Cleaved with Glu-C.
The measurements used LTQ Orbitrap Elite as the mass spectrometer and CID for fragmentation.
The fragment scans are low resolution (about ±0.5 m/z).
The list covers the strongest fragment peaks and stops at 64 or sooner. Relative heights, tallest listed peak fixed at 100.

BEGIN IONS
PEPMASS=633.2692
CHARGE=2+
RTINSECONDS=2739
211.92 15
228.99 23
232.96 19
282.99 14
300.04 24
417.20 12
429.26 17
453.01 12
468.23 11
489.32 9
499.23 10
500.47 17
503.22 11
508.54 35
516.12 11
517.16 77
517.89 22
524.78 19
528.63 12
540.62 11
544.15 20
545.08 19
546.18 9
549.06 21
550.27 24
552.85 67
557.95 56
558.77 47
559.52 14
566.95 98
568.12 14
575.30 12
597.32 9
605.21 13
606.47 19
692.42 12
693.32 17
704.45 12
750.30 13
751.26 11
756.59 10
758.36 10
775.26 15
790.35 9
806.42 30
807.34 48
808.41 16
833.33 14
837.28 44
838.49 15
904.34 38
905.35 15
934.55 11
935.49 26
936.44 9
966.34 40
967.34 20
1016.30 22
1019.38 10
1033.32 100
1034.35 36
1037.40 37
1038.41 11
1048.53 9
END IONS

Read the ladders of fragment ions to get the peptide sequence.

The precursor ion at m/z 633.2692 carries charge 2+, so its neutral mass is 1264.524 Da.

y ladder, read from the C-terminal end, beginning with water plus a proton (19.018):
y2 232.96: +213.94 = a gap that may be D + V, or L/I + T (this step gives no order)
y 750.30: +517.34 = an unresolved gap
y 837.28: +86.98 = S
y 966.34: +129.06 = E
y 1037.40: +71.06 = A
MH+ - last y ion: 228.13 = a gap that may be D + L/I, or E + V, or M + P, or N + N (this step gives no order)

With a proton (1.007) as the starting point, the b ladder from the N-terminus reads:
b2 228.99: +227.98 = a gap that may be D + L/I, or E + V, or M + P, or N + N (this step gives no order)
b3 300.04: +71.05 = A
b5 516.12: +216.08 = a gap that may be D + T, or E + S (this step gives no order)
b7 775.26: +259.14 = a gap that may be C(+57.02) + V, or K/Q + M (this step gives no order)
b8 904.34: +129.08 = E
b9 1033.32: +128.98 = E
From the final b ion to the full peptide (MH+, water subtracted): 214.20 = a gap that may be D + V, or L/I + T (this step gives no order)

These singly charged ions give only part of the sequence: [227.98 Da]AES[259.14 Da]EE[213.94 Da].

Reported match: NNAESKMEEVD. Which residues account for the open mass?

NN weighs 228.086, for the gap of 227.98.
KM weighs 259.135, for the gap of 259.14.
VD weighs 214.095, for the gap of 213.94.
The whole peptide comes to 1264.524 Da, against 1264.524 measured.

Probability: 99%
Matched peaks: y2+ +VD at 232.96 | y6+ at 750.30 | y7+ +S at 837.28 | y8+ +E at 966.34 | y9+ +A at 1037.40 | b2+ +NN at 228.99 | b3+ +A at 300.04 | b5+ +ES at 516.12 | b7+ +KM at 775.26 | b8+ +E at 904.34 | b9+ +E at 1033.32 | b9++ at 517.16 | y9-H2O+ at 1019.38 | b2-NH3+ at 211.92 | b3-NH3+ at 282.99 | b9-NH3+ at 1016.30 | b8+ isotope at 905.35 | y8+ isotope at 967.34 | b9+ isotope at 1034.35 | y9+ isotope at 1038.41